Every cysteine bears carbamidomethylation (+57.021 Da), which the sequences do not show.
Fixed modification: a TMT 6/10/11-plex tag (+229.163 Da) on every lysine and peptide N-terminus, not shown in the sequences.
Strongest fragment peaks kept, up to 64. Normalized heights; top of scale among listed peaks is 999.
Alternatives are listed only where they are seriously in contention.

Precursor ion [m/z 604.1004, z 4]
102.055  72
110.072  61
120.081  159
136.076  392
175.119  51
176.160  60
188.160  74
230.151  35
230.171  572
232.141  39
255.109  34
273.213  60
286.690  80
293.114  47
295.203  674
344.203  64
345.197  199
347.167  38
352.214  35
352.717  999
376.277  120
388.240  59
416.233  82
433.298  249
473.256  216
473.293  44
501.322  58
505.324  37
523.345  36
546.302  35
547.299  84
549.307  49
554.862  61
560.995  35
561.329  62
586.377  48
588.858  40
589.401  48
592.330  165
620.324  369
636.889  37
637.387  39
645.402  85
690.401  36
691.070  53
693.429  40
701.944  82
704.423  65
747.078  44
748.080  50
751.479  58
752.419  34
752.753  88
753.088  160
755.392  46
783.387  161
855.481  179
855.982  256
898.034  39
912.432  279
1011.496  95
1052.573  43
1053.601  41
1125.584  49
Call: DAGFYEVILKDDRGK
Conf.: firm, 99%
Modifications: only the fixed ones
Chemical formula: C101[13C]12H180N23[15N]3O31
Error: +4.3 ppm
Bonds covered: 13 of 14
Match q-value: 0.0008
Neutral mass: 2412.372 Da
Residues whose order the peaks leave open: K10-D11
Ions assigned: 376.277 = y1, 433.298 = y2, 589.401 = y3, 295.203 = y3^2, 704.423 = y4, 352.717 = y4^2, 588.858 = y6^2, 645.402 = y7^2, 701.944 = y8^2, 751.479 = y9^2, 501.322 = y9^3, 690.401 = y14^3, 345.197 = b1, 416.233 = b2, 473.256 = b3, 620.324 = b4, 783.387 = b5, 912.432 = b6, 1011.496 = b7, 855.481 = b11^2, 286.690 = y3-NH3^2, 344.203 = y4-NH3^2, 636.889 = y7-NH3^2, 693.429 = y8-NH3^2, 388.240 = a2, 592.330 = a4, 755.392 = a5, 293.114 = int. YE, 473.293 = int. KD, 586.377 = int. LKD, 102.055 = imm E, 120.081 = imm F, 136.076 = imm Y, 230.171 = intact tag, 637.387 = y7-NH3^2 13C, 855.982 = b11^2 13C

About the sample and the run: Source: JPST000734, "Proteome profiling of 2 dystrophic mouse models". Sample: Mus musculus. Experimental condition: strain: C57BL/6 background; material: tibialis anterior muscle; health: mixed: healthy and Duchenne muscular dystrophy models; time: 80 weeks of age; multiplexed genotypes: wild type, mdx, mdx52 (3 mice each); fraction: IEF fraction 54. Peptides were generated by digestion with trypsin. Instrument: Q Exactive, HCD.